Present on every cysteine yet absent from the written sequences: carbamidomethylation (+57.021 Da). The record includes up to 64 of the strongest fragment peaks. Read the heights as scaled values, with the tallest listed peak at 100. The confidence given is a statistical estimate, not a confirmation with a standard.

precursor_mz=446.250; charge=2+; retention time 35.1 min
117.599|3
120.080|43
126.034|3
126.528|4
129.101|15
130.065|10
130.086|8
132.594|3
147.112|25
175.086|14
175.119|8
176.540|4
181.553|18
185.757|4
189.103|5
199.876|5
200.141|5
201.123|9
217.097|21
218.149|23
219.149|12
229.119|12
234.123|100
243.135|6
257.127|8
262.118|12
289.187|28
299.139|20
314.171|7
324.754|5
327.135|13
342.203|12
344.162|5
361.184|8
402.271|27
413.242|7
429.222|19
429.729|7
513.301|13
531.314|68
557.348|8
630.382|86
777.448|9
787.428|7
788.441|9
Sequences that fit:
- NFVELAAK, 99%
Modifications: none; Calculated monoisotopic mass: 890.4862 Da; Bonds covered: 7 of 7; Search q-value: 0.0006; Order not fixed by the main ion series: none
Peak assignments:
imm(F)	120.08
y1-H2O	129.10
y1-NH3	130.09
y1	147.11
y2-H2O	200.14
y2-NH3	201.12
y2	218.15
int VE	229.12
a2	234.12
int EL	243.14
b2	262.12
y3	289.19
int ELA	314.17
int VEL	342.20
b3-NH3	344.16
b3	361.18
y4	402.27
y5-H2O	513.30
y5	531.31
y6	630.38
y7	777.45

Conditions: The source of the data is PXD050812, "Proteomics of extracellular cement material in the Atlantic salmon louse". Organism(s): Lepeophtheirus salmonis. Enzyme used for proteolysis: trypsin. Peptides were fragmented with HCD and the spectra were recorded on Orbitrap Eclipse.